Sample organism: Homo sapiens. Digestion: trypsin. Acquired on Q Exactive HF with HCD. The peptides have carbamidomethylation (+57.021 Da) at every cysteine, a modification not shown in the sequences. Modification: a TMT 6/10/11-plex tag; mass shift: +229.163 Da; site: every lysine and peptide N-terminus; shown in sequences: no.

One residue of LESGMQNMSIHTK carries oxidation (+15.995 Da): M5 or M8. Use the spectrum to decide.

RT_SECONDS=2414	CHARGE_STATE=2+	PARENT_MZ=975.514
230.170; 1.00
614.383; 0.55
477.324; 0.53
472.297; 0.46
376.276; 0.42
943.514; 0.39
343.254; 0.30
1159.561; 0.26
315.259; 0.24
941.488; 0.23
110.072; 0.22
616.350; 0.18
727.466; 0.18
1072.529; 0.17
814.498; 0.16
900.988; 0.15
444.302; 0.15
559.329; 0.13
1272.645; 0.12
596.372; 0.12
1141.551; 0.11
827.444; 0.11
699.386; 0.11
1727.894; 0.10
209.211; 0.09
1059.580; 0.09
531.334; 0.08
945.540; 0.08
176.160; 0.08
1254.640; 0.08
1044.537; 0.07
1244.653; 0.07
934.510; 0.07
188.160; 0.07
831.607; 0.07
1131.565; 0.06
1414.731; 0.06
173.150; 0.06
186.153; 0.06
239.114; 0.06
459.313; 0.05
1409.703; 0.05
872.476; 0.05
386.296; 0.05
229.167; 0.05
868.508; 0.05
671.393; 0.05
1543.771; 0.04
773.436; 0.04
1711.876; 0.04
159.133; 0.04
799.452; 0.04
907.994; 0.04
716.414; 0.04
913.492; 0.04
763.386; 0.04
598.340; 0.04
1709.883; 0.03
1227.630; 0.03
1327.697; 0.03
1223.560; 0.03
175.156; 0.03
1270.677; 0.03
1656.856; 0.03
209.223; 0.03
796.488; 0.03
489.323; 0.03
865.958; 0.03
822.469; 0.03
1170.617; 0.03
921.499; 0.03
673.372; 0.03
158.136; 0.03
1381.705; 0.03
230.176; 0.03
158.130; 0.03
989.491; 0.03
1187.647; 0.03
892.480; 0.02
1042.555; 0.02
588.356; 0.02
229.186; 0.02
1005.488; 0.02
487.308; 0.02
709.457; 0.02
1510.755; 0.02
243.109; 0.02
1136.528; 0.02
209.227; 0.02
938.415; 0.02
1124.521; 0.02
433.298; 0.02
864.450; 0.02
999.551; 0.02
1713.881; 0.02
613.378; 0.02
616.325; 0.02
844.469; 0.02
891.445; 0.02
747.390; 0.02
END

b_5 at 763.386, y_6 at 945.540 and y_7 at 1059.580 can be matched with the modification on M5, but not with it on M8. The site turns out to be M5: LESGM(ox)QNMSIHTK.

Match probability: 99%
Fragment annotation: cleaved tag 230.170 | y_3 614.383 | y_2 477.324 | b_2 472.297 | y_1 376.276 | precursor-CH4SO^2 943.514 | b_1 343.254 | b_9-CH4SO 1159.561 | a_1 315.259 | b_7-CH4SO 941.488 | imm(H) 110.072 | b_4 616.350 | y_4 727.466 | b_8-CH4SO 1072.529 | y_5 814.498 | a_2 444.302 | b_3 559.329 | b_10-CH4SO 1272.645 | y_3-H2O 596.372 | b_6-CH4SO 827.444 | b_5-CH4SO 699.386 | y_7 1059.580 | a_3 531.334 | y_6 945.540 | y_11-CH4SO 1414.731 | int. HT 239.114 | y_2-H2O 459.313 | b_11-CH4SO 1409.703 | y_12-CH4SO 1543.771 | b_5 763.386 | b_4-H2O 598.340 | y_10-CH4SO 1327.697 | b_9 1223.560 | y_9-CH4SO 1270.677 | y_5-H2O 796.488 | y_8-NH3 1170.617 | y_8 1187.647 | y_7-NH3 1042.555 | a_4 588.356 | b_7 1005.488 | y_4-H2O 709.457 | b_12-CH4SO 1510.755 | int. QN 243.109 | b_8 1136.528 | b_6 891.445